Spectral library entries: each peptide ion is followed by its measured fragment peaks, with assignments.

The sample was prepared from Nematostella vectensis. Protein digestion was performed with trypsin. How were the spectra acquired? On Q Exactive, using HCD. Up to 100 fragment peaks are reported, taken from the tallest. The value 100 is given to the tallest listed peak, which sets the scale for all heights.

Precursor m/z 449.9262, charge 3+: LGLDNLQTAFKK
* moz 96.302; I 6
* moz 97.932; I 11
* moz 97.937; I 9
* moz 98.997; I 5
* moz 102.055; I 5
* moz 104.053; I 40
* moz 105.999; I 5
* moz 120.081; I 11; ion Imm-F
* moz 129.102; I 33; ion y1-H2O+
* moz 130.086; I 8; ion y1-NH3+
* moz 132.102; I 8
* moz 133.032; I 33
* moz 136.075; I 5
* moz 143.118; I 40; ion a2+
* moz 147.113; I 7; ion y1+
* moz 150.058; I 100
* moz 171.112; I 21; ion b2+
* moz 177.897; I 5
* moz 178.777; I 5
* moz 185.165; I 6
* moz 201.123; I 4
* moz 209.646; I 5
* moz 221.095; I 28
* moz 233.149; I 26
* moz 253.931; I 5
* moz 276.168; I 5
* moz 279.173; I 6
* moz 302.872; I 7
* moz 322.174; I 6
* moz 328.682; I 5
* moz 353.197; I 5; ion y6-NH3++
* moz 364.210; I 5
* moz 404.716; I 8
* moz 416.286; I 22
* moz 422.275; I 7; ion y3+
* moz 422.728; I 5
* moz 458.261; I 12
* moz 463.258; I 10
* moz 472.264; I 24
* moz 493.311; I 10; ion y4+
* moz 514.801; I 7
* moz 532.792; I 8; ion y9++
* moz 566.365; I 10
* moz 586.390; I 8
* moz 589.332; I 7; ion y10++
* moz 594.362; I 26; ion y5+
* moz 606.108; I 7
* moz 617.842; I 12; ion y11++
* moz 665.435; I 11
* moz 722.424; I 10; ion y6+
* moz 869.887; I 6
* moz 943.515; I 9
Confidence in the match: confident, 99%

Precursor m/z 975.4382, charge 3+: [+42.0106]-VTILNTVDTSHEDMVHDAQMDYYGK
* moz 201.087; I 10
* moz 201.123; I 5; ion internal TV
* moz 204.134; I 9; ion y2+
* moz 215.139; I 16; ion a2+
* moz 216.097; I 6; ion internal NT
* moz 225.123; I 25; ion b2-H2O+
* moz 233.165; I 7
* moz 234.145; I 6
* moz 243.134; I 60; ion b2+
* moz 248.071; I 5
* moz 272.124; I 8
* moz 276.134; I 5
* moz 310.212; I 14
* moz 324.155; I 6
* moz 328.223; I 21; ion a3+
* moz 329.182; I 6; ion internal LNT
* moz 332.126; I 6
* moz 338.207; I 58; ion b3-H2O+
* moz 343.234; I 14
* moz 356.218; I 64; ion b3+
* moz 359.102; I 5
* moz 367.197; I 16; ion y3+
* moz 376.187; I 5
* moz 468.245; I 7
* moz 469.303; I 17; ion b4+
* moz 529.313; I 10
* moz 530.255; I 24; ion y4+
* moz 559.317; I 7
* moz 577.298; I 8
* moz 584.280; I 12
* moz 614.258; I 9; ion y10++
* moz 631.309; I 9
* moz 640.818; I 9
* moz 645.286; I 10; ion y5+
* moz 666.378; I 7; ion b6-H2O+
* moz 684.388; I 5; ion b6+
* moz 733.357; I 5
* moz 763.359; I 5
* moz 763.862; I 8
* moz 776.326; I 11; ion y6+
* moz 790.892; I 5
* moz 814.366; I 5
* moz 819.672; I 5
* moz 821.377; I 11
* moz 830.912; I 4
* moz 839.418; I 78
* moz 839.919; I 100
* moz 851.368; I 8
* moz 857.034; I 5; ion y22+++
* moz 896.457; I 9
* moz 900.933; I 5
* moz 904.389; I 7; ion y7+
* moz 919.876; I 6; ion y15++
* moz 936.423; I 7
* moz 948.941; I 5
* moz 949.439; I 7
* moz 950.517; I 5
* moz 954.439; I 5
* moz 963.394; I 8; ion y16++
* moz 966.472; I 7
* moz 999.407; I 5
* moz 1013.922; I 14; ion y17++
* moz 1044.502; I 6
* moz 1062.920; I 5; ion y18-NH3++
* moz 1071.429; I 21; ion y18++
* moz 1090.449; I 15; ion y9+
* moz 1120.963; I 16; ion y19++
* moz 1127.452; I 5
* moz 1157.635; I 6
* moz 1158.046; I 8
* moz 1158.553; I 16
* moz 1159.684; I 12
* moz 1162.988; I 5; ion y20-NH3++
* moz 1171.490; I 18; ion y20++
* moz 1172.970; I 6
* moz 1210.533; I 4
* moz 1211.506; I 5
* moz 1219.535; I 8
* moz 1220.001; I 20; ion y21-NH3++
* moz 1225.562; I 5
* moz 1227.513; I 19; ion y10+
* moz 1228.518; I 42; ion y21++
* moz 1229.988; I 13
* moz 1242.614; I 5
* moz 1268.575; I 6
* moz 1276.045; I 6; ion y22-H2O++
* moz 1276.552; I 13; ion y22-NH3++
* moz 1277.529; I 9
* moz 1285.059; I 31; ion y22++
* moz 1286.531; I 13
* moz 1326.583; I 6; ion y11+
* moz 1329.759; I 6
* moz 1342.097; I 7
* moz 1443.817; I 6
* moz 1457.622; I 6; ion y12+
* moz 1504.717; I 5
* moz 1572.663; I 5; ion y13+
* moz 1580.778; I 12
* moz 1581.780; I 13
* moz 1677.827; I 6
Confidence in the match: confident, 99%